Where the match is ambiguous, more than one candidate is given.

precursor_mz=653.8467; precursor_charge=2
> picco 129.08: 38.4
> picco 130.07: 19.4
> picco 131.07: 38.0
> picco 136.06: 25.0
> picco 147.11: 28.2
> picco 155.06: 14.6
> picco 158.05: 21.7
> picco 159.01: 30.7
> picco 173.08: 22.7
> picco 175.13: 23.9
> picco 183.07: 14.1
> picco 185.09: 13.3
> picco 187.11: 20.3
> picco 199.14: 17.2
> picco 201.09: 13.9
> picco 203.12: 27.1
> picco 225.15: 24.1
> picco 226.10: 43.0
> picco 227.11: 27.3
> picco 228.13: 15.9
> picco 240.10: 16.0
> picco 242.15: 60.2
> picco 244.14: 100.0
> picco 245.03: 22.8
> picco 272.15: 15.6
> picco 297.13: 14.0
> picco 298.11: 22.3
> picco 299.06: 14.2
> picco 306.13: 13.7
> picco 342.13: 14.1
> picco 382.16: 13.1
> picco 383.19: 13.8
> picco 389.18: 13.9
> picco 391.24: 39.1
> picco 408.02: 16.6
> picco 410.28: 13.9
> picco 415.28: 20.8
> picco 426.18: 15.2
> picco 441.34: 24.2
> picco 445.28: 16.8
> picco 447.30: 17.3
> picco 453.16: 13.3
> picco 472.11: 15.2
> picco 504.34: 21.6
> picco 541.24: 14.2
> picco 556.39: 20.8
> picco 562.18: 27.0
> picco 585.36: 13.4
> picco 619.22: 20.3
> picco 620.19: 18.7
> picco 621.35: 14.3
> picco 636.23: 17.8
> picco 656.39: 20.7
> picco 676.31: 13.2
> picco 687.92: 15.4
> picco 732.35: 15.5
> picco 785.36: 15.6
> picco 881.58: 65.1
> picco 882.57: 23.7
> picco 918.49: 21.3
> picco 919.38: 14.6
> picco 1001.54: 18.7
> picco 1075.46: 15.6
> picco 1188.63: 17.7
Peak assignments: 147.11 -> y1 | 244.14 -> y2 | 391.24 -> y3 | 504.34 -> y4 | 619.22 -> y5 | 732.35 -> y6 | 918.49 -> y7 | 242.15 -> b2 | 389.18 -> b3 | 129.08 -> y1-H2O | 226.10 -> y2-H2O | 225.15 -> b2-NH3 | 785.36 -> b6-H2O | 159.01 -> Imm-W | 919.38 -> y7 iso1
Candidate sequences:
1. LQM(+15.99)WIDIFPK	0.99
Elemental formula: C63H95N13O15S; Theoretical neutral mass: 1305.6791 Da; Mass error: -0.2 ppm; Protein match: Dysferlin (Dysf, Q9ESD7); Protein positions: 1793-1802; Organism: Mus musculus; Residues whose order the peaks leave open: L1-Q2

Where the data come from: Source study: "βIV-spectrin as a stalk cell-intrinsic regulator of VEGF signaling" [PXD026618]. Biological source: Mus musculus. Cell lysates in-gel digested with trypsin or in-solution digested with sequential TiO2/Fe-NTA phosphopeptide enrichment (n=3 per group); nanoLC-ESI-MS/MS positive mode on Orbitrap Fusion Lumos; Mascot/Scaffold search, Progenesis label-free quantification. Sample details: material: endothelial cells. The experiment used Orbitrap Fusion Lumos as its mass spectrometer. MS2 resolution: low (0.5 m/z tolerance).